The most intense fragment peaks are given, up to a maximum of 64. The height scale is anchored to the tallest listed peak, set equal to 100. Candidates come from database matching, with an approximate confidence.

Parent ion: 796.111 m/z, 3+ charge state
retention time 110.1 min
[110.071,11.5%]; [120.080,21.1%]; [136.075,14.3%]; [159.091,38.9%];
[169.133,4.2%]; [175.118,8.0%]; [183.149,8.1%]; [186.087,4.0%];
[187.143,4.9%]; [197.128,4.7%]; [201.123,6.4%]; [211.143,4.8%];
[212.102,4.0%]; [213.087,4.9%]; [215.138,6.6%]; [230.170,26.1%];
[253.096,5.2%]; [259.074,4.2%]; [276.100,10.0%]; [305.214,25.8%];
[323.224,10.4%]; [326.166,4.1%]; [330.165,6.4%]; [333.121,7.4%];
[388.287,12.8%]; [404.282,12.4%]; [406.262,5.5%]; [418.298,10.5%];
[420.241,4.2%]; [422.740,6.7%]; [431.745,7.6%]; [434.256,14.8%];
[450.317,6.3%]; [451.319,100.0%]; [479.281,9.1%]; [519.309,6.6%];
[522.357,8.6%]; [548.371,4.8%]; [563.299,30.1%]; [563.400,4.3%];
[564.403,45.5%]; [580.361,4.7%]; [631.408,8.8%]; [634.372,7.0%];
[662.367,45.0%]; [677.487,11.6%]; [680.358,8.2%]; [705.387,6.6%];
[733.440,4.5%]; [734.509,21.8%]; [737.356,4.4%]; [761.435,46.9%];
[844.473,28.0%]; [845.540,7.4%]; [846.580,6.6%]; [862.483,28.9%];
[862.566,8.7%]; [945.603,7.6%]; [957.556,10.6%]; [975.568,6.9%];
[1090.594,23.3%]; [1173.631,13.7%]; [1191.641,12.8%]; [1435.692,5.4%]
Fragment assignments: 451.319 [y1] | 761.435 [b4] | 564.403 [y2] | 662.367 [b3] | 159.091 [imm W] | 563.299 [b2] | 862.483 [b5] | 844.473 [b5-18] | 305.214 [intact tag] | 1090.594 [b7] | 734.509 [y4] | 434.256 [b1] | 1173.631 [b8-18] | 1191.641 [b8] | 677.487 [y3] | 957.556 [b6-18] | 276.100 [M[+15.9949]Q internal] | 862.566 [y5] | 945.603 [y6-64] | 845.540 [y5-17] | 333.121 [M[+15.9949]QG internal] | 634.372 [a3] | 975.568 [b6] | 215.138 [TI internal] | 330.165 [TID internal] | 201.123 [VT internal] | 406.262 [a1] | 187.143 [TI-28 internal] | 197.128 [TI-18 internal] | 733.440 [a4] | 186.087 [QG internal]
First choice: [+304.2071]-EEVVTIDTWM[+15.9949]QGLLK[+304.2071]
Assignment confidence: 80%
Also possible: [+304.2071]-EEVVTIDTW[+15.9949]MQGLLK[+304.2071] - 20%
Same sequence; the site is what is uncertain.
Neutral mass: 2385.311 Da

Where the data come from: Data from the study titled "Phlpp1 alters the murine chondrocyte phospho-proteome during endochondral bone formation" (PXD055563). The sample is from Mus musculus. Sample details: material: chondrocytes; extract: total protein (unenriched); fraction: 04. Digestion: trypsin. Mass spectrometer used: Orbitrap Fusion Lumos.